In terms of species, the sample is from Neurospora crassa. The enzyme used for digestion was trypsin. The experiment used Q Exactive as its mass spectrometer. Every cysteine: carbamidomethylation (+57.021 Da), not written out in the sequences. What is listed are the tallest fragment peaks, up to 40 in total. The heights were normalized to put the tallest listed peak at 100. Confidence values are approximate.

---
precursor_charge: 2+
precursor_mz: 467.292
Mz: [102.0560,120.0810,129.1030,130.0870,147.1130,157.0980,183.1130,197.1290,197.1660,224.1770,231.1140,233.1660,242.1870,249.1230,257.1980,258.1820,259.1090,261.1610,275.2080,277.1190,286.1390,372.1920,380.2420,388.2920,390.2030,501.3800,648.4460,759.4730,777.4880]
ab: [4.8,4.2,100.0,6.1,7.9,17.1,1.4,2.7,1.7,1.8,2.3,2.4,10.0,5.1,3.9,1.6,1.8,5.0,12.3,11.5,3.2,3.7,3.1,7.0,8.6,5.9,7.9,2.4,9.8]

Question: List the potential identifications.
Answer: GVEFLLKK (very high)

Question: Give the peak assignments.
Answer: 147.1130 is y1, 275.2080 is y2, 388.2920 is y3, 501.3800 is y4, 648.4460 is y5, 777.4880 is y6, 157.0980 is b2, 286.1390 is b3, 130.0870 is y1-NH3, 257.1980 is y2-H2O, 258.1820 is y2-NH3, 759.4730 is y6-H2O, 380.2420 is y6-H2O 2+, 129.1030 is a2, 233.1660 is int FL-CO, 242.1870 is int LK, 249.1230 is int EF-CO, 259.1090 is int EF-H2O, 261.1610 is int FL, 277.1190 is int EF, 372.1920 is int EFL-H2O, 390.2030 is int EFL, 102.0560 is imm. E, 120.0810 is imm. F

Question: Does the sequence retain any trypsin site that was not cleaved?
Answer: Cleavage was missed after K7, for a total of 1.